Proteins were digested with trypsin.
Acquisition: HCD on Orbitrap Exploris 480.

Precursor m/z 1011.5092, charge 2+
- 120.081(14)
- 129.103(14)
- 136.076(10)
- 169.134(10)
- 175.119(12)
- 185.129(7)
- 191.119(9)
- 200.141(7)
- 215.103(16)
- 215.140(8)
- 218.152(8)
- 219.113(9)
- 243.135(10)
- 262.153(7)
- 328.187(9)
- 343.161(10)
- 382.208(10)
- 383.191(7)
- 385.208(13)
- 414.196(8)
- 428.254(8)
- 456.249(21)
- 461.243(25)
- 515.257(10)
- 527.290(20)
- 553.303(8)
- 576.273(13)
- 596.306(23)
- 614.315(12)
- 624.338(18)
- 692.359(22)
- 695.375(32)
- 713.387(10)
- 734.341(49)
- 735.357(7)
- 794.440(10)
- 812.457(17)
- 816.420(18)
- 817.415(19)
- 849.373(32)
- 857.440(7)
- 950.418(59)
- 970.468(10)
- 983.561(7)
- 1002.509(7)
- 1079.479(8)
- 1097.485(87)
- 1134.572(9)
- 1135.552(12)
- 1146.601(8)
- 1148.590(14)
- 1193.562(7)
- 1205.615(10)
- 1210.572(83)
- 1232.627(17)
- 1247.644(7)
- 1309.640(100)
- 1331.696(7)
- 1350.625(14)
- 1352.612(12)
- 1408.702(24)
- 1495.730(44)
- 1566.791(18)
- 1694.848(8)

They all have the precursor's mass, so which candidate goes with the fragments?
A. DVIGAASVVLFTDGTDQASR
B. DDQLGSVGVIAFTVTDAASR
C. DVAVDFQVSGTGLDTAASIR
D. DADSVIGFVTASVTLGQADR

Answer A: DVIGAASVVLFTDGTDQASR.

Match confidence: near certain
Annotation: [(175.119, "y1"), (262.153, "y2"), (461.243, "y4"), (576.273, "y5"), (734.341, "y7"), (849.373, "y8"), (950.418, "y9"), (1097.485, "y10"), (1210.572, "y11"), (1309.640, "y12"), (1408.702, "y13"), (1495.730, "y14"), (1566.791, "y15"), (1694.848, "y17"), (215.103, "b2"), (328.187, "b3"), (385.208, "b4"), (456.249, "b5"), (527.290, "b6"), (614.315, "b7"), (713.387, "b8"), (812.457, "b9"), (1079.479, "y10-18"), (1193.562, "y11-17"), (596.306, "b7-18"), (695.375, "b8-18"), (794.440, "b9-18"), (428.254, "a5"), (1002.509, "precursor-18^2"), (120.081, "F immonium")]